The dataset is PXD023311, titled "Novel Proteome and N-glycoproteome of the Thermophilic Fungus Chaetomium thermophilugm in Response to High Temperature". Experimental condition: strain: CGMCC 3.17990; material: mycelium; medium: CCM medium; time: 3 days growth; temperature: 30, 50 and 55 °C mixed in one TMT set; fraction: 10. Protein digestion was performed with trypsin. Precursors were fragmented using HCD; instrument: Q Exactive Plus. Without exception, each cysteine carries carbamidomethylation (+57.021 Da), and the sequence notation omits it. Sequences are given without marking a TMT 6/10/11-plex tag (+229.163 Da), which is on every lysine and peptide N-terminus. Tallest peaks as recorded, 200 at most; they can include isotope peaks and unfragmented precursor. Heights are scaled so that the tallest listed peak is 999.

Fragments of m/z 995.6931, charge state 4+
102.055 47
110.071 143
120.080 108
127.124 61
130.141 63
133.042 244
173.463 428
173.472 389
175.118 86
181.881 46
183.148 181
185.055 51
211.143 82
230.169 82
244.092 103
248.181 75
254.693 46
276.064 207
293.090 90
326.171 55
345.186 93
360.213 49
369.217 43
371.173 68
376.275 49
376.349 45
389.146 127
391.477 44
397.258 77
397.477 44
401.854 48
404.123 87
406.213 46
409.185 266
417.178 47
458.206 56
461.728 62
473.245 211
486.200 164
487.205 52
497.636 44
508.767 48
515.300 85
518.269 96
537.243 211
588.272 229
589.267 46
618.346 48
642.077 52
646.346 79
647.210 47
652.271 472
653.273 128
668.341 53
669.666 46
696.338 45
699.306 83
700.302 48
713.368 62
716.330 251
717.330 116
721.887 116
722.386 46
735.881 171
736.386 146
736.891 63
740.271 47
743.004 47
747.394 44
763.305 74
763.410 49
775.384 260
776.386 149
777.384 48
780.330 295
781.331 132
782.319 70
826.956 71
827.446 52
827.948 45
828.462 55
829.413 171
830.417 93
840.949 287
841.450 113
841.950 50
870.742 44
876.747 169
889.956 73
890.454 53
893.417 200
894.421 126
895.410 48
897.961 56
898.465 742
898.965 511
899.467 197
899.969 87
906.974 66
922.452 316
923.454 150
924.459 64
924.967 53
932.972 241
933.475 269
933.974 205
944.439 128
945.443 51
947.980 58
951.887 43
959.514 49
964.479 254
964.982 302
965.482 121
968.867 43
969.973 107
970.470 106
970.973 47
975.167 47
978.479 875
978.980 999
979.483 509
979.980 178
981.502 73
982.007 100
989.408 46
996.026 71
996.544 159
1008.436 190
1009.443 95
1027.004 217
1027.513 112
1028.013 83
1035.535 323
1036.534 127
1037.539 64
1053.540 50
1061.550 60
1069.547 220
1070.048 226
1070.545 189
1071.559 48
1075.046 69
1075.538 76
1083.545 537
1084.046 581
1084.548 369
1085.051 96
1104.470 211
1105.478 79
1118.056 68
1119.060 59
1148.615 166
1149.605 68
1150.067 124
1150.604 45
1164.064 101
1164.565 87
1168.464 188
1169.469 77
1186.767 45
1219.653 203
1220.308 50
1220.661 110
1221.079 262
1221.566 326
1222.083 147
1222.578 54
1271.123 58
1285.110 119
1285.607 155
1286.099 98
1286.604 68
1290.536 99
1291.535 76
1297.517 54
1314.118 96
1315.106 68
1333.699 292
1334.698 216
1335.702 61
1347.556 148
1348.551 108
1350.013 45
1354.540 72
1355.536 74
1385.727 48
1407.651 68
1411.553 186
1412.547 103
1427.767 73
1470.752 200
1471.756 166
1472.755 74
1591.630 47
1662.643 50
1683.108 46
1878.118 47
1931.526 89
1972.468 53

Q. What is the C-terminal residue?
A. Arginine [R].

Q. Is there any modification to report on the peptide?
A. Reportable modification: yes; oxidation on M31.

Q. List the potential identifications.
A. EGVMEFLLANHPLDCPICDQGGECDLQDQSM(+15.99)R [0.99]

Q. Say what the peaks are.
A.
102.055,immonium E
110.071,immonium H
120.080,immonium F
127.124,tag reporter
130.141,tag reporter
133.042,immonium C(cam)
175.118,y1
183.148,internal PL-28
211.143,internal PL
230.169,tag ion
244.092,internal DQ
276.064,internal DC
326.171,internal PLD
345.186,y3-64
371.173,internal CPI
389.146,internal LDC
404.123,internal CDQ
409.185,y3
417.178,internal GVME
473.245,y4-64
486.200,internal PLDC
487.205,internal PLDC 13C
515.300,b3
537.243,y4
588.272,y5-64
618.346,a4
646.346,b4
652.271,y5
653.273,y5 13C
696.338,internal PLDCPI
716.330,y6-64
717.330,y6-64 13C
735.881,b11^2+
736.386,b11^2+ 13C
736.891,b11^2+ 13C2
747.394,a5
763.305,y6-17
775.384,b5
776.386,b5 13C
777.384,b5 13C2
780.330,y6
781.331,y6 13C
829.413,y7-64
830.417,y7-64 13C
840.949,b13^2+
841.450,b13^2+ 13C
841.950,b13^2+ 13C2
889.956,b14-17^2+
890.454,b14-17^2+ 13C
893.417,y7
894.421,y7 13C
898.465,b14^2+
898.965,b14^2+ 13C
899.467,b14^2+ 13C2
899.969,b14^2+ 13C3
922.452,b6
923.454,b6 13C
924.459,b6 13C2
944.439,y8-64
945.443,y8-64 13C
969.973,b15-17^2+
970.470,b15-17^2+ 13C
970.973,b15-17^2+ 13C2
978.479,b15^2+
978.980,b15^2+ 13C
979.483,b15^2+ 13C2
979.980,b15^2+ 13C3
1008.436,y8
1009.443,y8 13C
1027.004,b16^2+
1027.513,b16^2+ 13C
1028.013,b16^2+ 13C2
1035.535,b7
1036.534,b7 13C
1037.539,b7 13C2
1075.046,b17-17^2+
1075.538,b17-17^2+ 13C
1083.545,b17^2+
1084.046,b17^2+ 13C
1084.548,b17^2+ 13C2
1085.051,b17^2+ 13C3
1104.470,y9-64
1105.478,y9-64 13C
1148.615,b8
1168.464,y9
1169.469,y9 13C
1219.653,b9
1220.661,b9 13C
1221.079,b19^2+
1285.110,b20^2+
1285.607,b20^2+ 13C
1286.099,b20^2+ 13C2
1286.604,b20^2+ 13C3
1290.536,y11-64
1291.535,y11-64 13C
1297.517,y10
1333.699,b10
1334.698,b10 13C
1335.702,b10 13C2
1347.556,y12-64
1348.551,y12-64 13C
1354.540,y11
1355.536,y11 13C
1411.553,y12
1412.547,y12 13C
1470.752,b11
1471.756,b11 13C
1472.755,b11 13C2

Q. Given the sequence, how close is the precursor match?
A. The computed m/z is 995.6952; the error is therefore -2.1 ppm.

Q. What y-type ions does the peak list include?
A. y1, y3, y4, y5, y6, y7, y8, y9, y10, y11 and y12.

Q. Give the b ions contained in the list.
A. b3, b4, b5, b6, b7, b8, b9, b10, b11, b13, b14, b15, b16, b17, b19 and b20.